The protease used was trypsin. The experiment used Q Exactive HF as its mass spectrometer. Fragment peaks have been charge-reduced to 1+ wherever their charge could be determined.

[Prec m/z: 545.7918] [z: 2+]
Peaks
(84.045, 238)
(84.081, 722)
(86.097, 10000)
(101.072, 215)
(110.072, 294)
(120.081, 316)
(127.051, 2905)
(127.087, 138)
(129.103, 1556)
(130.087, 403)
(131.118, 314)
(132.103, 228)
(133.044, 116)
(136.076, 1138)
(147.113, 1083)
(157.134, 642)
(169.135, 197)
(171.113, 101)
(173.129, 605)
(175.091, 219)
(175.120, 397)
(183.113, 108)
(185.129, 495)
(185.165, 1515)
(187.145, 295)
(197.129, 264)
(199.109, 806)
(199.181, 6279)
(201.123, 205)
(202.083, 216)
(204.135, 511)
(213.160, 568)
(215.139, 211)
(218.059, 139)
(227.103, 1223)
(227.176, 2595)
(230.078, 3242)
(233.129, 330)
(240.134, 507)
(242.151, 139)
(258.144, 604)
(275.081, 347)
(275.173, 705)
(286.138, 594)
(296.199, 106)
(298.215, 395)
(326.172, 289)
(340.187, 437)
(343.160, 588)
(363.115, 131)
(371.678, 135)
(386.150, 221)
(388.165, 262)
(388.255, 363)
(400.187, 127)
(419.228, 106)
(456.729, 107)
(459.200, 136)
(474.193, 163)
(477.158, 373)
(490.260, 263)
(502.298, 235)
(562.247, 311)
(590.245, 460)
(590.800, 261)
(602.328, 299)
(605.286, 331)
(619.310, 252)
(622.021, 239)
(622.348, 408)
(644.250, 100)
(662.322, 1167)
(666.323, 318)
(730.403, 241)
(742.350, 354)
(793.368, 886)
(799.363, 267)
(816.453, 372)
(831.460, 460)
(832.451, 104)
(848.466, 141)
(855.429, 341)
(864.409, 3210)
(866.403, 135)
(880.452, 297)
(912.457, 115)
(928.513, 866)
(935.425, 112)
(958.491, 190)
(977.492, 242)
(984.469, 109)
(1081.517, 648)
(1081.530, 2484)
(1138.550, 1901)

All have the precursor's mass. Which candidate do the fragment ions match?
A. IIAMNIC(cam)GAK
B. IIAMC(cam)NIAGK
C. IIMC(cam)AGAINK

Choice B (IIAMC(cam)NIAGK).

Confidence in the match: confident
Labelled peaks:
mz,ion
84.081,imm(K-NH3)
86.097,imm(L/I)
129.103,y1-H2O
130.087,y1-NH3
133.044,imm(C(cam))
147.113,y1
157.134,internal IA-CO
185.129,internal IA
199.181,a2
204.135,y2
227.176,b2
242.151,internal IAG
258.144,y3-NH3
275.081,internal C(cam)N
275.173,y3
298.215,b3
363.115,internal AMC(cam)
388.165,internal C(cam)NI
388.255,y4
459.200,internal C(cam)NIA
477.158,internal AMC(cam)N
502.298,y5
662.322,y6
793.368,y7
864.409,y8
977.492,y9